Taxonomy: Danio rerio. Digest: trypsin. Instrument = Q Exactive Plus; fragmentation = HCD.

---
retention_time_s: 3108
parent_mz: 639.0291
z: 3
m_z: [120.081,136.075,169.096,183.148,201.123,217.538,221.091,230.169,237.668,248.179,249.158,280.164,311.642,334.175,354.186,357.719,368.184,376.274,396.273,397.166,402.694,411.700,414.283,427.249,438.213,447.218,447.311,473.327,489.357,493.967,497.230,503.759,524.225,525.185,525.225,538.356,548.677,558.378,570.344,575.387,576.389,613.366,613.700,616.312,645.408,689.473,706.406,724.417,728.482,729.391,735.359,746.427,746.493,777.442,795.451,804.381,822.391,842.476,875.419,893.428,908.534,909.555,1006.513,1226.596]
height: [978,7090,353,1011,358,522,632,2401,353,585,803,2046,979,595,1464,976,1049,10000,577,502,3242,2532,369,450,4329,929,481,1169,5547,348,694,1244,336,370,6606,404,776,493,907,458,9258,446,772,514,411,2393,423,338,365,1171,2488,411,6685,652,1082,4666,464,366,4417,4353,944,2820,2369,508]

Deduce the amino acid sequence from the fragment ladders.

The precursor ion (m/z 639.0291, charge 3+) has a neutral mass of 1914.065 Da.

The y ions, taken from the C-terminus, build up from water plus a proton (19.018):
y1 376.274: +357.256 = K(+229.16)
y2 489.357: +113.083 = L/I
y3 576.389: +87.032 = S
y4 689.473: +113.084 = L/I
y5 746.493: +57.020 = G
y6 909.555: +163.062 = Y
Between the last y ion and the whole peptide (MH+): 1005.52 = a gap (residues unknown)

Reading the b ions from the N-terminus, with a proton (1.007) as the start:
b1 397.166: +396.159 = S(+79.97) with the terminal +229.16
b(n) 525.225: +128.059 = a gap consistent with Q, or A + G
b(n) 735.359: +210.134 = a gap consistent with L/I + P
b(n) 822.391: +87.032 = S
b(n) 893.428: +71.037 = A
b(n) 1006.513: +113.085 = L/I
b(n) 1226.596: +220.083 = a gap consistent with G + Y

Combined: [TMT6plex]-S[Phospho]{128.059}{210.134}SALYGLSLK[TMT6plex]. These steps give only the mass of each gap. L is written for L/I.

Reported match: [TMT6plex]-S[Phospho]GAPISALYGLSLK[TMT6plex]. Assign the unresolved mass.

- GA: calculated 128.059, observed 128.059
- PI: calculated 210.137, observed 210.134
Peptide mass: 1914.063 Da (calculated).

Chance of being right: 99%
Explained peaks: 376.274 (y1); 489.357 (y2); 576.389 (y3); 689.473 (y4); 746.493 (y5); 909.555 (y6); 397.166 (b1); 525.225 (b3); 735.359 (b5); 822.391 (b6); 893.428 (b7); 1006.513 (b8); 1226.596 (b10); 558.378 (y3-H2O); 728.482 (y5-H2O); 427.249 (b3-H3PO4); 724.417 (b6-H3PO4); 804.381 (b6-H2O); 795.451 (b7-H3PO4); 875.419 (b7-H2O); 908.534 (b8-H3PO4); 497.230 (a3); 169.096 (int. AP); 201.123 (int. IS); 221.091 (int. YG); 334.175 (int. LYG); 136.075 (Y immonium); 230.169 (intact tag)